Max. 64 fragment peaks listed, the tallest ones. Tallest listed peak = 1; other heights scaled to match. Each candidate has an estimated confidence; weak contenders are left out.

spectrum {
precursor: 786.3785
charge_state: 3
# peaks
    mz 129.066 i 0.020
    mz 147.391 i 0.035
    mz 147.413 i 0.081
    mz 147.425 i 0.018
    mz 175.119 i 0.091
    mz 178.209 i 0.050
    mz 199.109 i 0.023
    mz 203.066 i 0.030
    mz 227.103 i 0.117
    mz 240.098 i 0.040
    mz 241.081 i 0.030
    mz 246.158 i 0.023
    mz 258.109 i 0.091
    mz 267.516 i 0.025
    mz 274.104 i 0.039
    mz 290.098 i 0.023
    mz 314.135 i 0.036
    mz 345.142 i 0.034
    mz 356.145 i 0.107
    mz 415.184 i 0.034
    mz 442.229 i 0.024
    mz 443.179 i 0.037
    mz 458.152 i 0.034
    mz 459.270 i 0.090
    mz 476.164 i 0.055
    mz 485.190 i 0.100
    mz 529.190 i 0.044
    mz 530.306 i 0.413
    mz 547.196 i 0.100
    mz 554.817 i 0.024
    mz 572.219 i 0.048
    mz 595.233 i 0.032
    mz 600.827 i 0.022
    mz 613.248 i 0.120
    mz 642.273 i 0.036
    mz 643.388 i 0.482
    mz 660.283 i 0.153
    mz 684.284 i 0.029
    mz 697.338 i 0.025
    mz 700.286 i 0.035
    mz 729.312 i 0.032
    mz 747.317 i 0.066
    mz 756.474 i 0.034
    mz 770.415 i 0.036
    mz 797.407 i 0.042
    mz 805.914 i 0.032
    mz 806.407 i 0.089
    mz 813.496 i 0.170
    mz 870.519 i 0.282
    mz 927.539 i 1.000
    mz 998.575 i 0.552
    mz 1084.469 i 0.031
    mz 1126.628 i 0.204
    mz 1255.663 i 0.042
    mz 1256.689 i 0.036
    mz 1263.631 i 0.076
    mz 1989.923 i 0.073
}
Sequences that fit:
1) SDSGEALSPEEEQAGGGLLANVAR	99%
Modified residues: none
Chemical formula: C96H157N29O40
Monoisotopic mass: 2356.1143 Da
Explained intensity: 85%
Bonds covered: 18 of 23
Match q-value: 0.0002
From protein: Uncharacterized protein LOC113508696 (LOC113508696, A0A7E5X4Z5)
Location: 612-635
Organism: Trichoplusia ni
Measured neutral mass: 2356.114 Da
Labelled peaks:
m/z 129.066: internal-AG
m/z 175.119: y1
m/z 199.109: internal-PE-CO
m/z 203.066: b2
m/z 227.103: internal-PE
m/z 240.098: internal-EQ-H2O
m/z 246.158: y2
m/z 258.109: internal-EQ
m/z 274.104: internal-SGE
m/z 290.098: b3
m/z 314.135: internal-SPE
m/z 345.142: internal-SGEA
m/z 356.145: internal-PEE
m/z 443.179: internal-SPEE
m/z 458.152: b5-H2O
m/z 459.270: y4
m/z 476.164: b5
m/z 485.190: internal-PEEE
m/z 529.190: b6-H2O
m/z 530.306: y5
m/z 547.196: b6
m/z 613.248: internal-PEEEQ
m/z 642.273: b7-H2O
m/z 643.388: y6
m/z 660.283: b7
m/z 684.284: internal-PEEEQA
m/z 729.312: b8-H2O
m/z 747.317: b8
m/z 756.474: y7
m/z 797.407: y16-NH3++
m/z 805.914: y16++
m/z 813.496: y8
m/z 870.519: y9
m/z 927.539: y10
m/z 998.575: y11
m/z 1126.628: y12
m/z 1255.663: y13

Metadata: The study's record names Spodoptera frugiperda and Trichoplusia ni. Recorded for this sample: strain: High Five; material: cells; extract: tryptic peptides, high pH reversed-phase prefractionated; method: MaxQuant Andromeda peak list, HCD FTMS. The proteins underwent trypsin digestion. Processing: isotope clusters collapsed and converted to charge 1; other peaks left as measured.